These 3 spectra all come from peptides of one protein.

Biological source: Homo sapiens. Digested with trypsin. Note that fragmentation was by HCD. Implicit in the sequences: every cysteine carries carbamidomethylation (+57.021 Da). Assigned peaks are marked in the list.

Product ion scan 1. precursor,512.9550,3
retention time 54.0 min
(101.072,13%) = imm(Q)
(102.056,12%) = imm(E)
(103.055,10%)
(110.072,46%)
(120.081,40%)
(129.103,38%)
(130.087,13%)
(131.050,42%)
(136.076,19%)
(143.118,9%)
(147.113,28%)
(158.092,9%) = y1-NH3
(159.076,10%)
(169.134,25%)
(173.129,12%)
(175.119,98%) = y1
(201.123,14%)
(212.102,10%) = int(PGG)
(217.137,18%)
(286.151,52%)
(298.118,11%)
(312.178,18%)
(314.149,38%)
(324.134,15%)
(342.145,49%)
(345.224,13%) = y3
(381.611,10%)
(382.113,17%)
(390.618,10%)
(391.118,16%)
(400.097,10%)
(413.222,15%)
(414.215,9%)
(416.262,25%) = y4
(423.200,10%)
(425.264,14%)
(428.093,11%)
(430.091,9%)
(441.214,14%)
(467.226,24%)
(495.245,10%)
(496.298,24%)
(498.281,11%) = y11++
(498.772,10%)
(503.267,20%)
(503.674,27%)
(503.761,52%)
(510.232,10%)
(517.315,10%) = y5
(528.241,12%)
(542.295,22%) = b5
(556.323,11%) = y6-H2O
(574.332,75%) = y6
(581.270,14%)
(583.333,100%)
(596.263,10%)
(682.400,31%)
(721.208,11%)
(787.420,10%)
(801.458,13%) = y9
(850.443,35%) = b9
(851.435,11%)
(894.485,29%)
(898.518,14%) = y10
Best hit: KVEQGPPGGIGTAAVR 0.99

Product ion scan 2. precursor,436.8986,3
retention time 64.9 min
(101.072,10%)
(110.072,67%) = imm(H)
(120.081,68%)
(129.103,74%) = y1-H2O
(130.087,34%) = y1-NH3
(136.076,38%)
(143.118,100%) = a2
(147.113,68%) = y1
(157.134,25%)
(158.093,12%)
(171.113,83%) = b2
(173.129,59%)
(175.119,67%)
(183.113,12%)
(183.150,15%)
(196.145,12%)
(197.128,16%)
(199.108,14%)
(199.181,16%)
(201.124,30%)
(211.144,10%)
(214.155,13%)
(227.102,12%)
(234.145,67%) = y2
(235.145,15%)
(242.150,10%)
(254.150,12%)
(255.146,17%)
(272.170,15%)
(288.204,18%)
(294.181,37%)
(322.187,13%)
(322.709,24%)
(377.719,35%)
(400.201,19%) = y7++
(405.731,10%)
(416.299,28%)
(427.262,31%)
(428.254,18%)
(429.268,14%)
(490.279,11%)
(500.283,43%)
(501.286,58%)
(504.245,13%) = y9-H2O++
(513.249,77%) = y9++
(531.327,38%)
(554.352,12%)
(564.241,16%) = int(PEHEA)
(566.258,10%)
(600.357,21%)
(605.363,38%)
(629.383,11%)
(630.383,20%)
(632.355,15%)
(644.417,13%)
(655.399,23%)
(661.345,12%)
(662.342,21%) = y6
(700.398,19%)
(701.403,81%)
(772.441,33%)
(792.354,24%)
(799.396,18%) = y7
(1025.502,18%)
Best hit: VAIPEHEALDSK 0.99

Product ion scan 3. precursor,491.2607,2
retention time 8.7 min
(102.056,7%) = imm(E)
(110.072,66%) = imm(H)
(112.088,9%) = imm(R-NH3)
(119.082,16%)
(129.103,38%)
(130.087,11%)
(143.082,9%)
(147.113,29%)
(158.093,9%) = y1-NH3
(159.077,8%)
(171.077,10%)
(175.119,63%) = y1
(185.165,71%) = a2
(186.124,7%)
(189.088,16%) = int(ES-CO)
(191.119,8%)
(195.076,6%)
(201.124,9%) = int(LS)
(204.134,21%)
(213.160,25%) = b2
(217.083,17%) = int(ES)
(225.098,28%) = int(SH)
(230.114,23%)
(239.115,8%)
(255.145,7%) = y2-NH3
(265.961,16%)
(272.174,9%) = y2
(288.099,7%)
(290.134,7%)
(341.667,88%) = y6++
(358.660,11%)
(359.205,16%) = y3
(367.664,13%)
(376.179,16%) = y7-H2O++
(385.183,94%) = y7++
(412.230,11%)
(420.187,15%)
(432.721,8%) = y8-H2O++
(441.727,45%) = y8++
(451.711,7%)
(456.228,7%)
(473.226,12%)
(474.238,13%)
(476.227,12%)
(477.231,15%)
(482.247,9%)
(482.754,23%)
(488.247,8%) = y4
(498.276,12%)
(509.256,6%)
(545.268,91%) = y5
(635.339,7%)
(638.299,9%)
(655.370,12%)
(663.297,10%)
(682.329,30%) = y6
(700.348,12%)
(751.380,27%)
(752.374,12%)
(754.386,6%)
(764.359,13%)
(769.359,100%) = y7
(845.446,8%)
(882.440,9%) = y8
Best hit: VLSHGESPR 0.99

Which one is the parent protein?
Muscular LMNA-interacting protein (MLIP, Q5VWP3).

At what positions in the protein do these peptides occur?
KVEQGPPGGIGTAAVR (156-171), VLSHGESPR (336-344), VAIPEHEALDSK (980-991).

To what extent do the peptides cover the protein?
37 of 993 residues, which is 4%.